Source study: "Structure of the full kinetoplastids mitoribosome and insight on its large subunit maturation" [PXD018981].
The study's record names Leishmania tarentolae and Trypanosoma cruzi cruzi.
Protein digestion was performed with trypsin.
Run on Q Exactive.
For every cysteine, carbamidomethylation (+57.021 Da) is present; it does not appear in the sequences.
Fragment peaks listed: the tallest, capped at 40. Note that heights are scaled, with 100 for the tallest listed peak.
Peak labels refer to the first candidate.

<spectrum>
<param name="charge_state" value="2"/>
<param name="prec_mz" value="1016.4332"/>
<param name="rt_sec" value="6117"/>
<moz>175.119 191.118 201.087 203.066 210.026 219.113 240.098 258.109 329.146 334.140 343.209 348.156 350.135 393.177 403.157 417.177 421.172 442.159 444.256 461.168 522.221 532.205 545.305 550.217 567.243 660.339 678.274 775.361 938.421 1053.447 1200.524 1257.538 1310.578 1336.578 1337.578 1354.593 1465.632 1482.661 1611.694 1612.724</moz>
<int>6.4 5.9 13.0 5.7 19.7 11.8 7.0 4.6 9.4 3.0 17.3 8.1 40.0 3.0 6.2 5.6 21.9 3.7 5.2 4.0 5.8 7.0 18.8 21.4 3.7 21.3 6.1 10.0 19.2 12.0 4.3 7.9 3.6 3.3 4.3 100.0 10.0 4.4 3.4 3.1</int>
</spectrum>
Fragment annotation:
y(1)	175.119
internal FA-28	191.118
internal AE	201.087
b(2)	203.066
internal FA	219.113
internal EQ-18	240.098
internal EQ	258.109
internal AEQ	329.146
internal DFA	334.140
y(3)	343.209
internal FAE	348.156
b(3)	350.135
a(4)	393.177
b(4)-18	403.157
internal PGFD	417.177
b(4)	421.172
y(4)	444.256
a(5)	522.221
b(5)-18	532.205
y(5)	545.305
b(5)	550.217
b(6)	678.274
y(7)	775.361
y(8)	938.421
y(9)	1053.447
y(10)	1200.524
y(11)	1257.538
y(12)-18	1336.578
y(12)-18 isotope	1337.578
y(12)	1354.593
y(13)-17	1465.632
y(13)	1482.661
y(14)	1611.694
Suggested sequence: SDFAEQPGFDYN[+0.9840]DTTPAR - 99%
Calculated monoisotopic mass: 2030.8494 Da | Mass error: +1.2 ppm | Matched intensity: 87% | Bonds covered: 14 of 17 | From protein: Dihydrolipoamide acetyltransferaselike protein (LtaPh_2105601, A0A640KEZ3) | Organism: Leishmania tarentolae